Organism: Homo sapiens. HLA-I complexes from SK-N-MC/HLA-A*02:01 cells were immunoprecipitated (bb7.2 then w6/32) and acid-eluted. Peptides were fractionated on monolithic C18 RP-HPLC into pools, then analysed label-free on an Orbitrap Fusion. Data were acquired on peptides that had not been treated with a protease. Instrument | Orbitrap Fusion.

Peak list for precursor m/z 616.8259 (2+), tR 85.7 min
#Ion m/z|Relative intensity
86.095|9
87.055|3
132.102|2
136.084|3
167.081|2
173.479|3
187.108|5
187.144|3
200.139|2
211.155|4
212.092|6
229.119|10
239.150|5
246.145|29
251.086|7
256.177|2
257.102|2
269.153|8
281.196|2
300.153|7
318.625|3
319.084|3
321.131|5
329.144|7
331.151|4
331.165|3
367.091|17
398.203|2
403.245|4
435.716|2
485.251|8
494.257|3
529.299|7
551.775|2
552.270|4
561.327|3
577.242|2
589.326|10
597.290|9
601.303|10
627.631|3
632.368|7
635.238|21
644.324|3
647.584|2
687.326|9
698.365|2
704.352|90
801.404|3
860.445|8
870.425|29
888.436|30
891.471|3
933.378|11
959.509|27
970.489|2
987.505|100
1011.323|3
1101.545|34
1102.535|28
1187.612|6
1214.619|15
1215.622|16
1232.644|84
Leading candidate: RVFWDPSVNL
Assignment confidence: 99%
Theoretical neutral mass: 1231.6350 Da; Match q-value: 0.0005; From protein: Lysine-specific histone demethylase 1A (KDM1A, O60341); Protein positions: 668-677; Organism: Homo sapiens; Observed mass: 1231.637 Da; Residues whose order the peaks leave open: R1-V2
Identified fragments:
- b(8), 987.505
- b(5), 704.352
- prec, 1232.644
- b(9), 1101.545
- b(7), 888.436
- b(7)-H2O, 870.425
- y(2), 246.145
- a(8), 959.509
- b(4), 589.326
- y(2)-NH3, 229.119
- imm L/I, 86.095
- b(5)-NH3, 687.326
- a(7), 860.445
- b(8)-H2O²⁺, 485.251
- y(5), 529.299
- b(2)-NH3, 239.150
- internal SV, 187.108
- b(3), 403.245
- y(6), 644.324
- a(4), 561.327
- b(6), 801.404
- imm N, 87.055
- b(8)²⁺, 494.257
- y(1), 132.102
- internal PSVN, 398.203
- b(2), 256.177
- b(7)-H2O²⁺, 435.716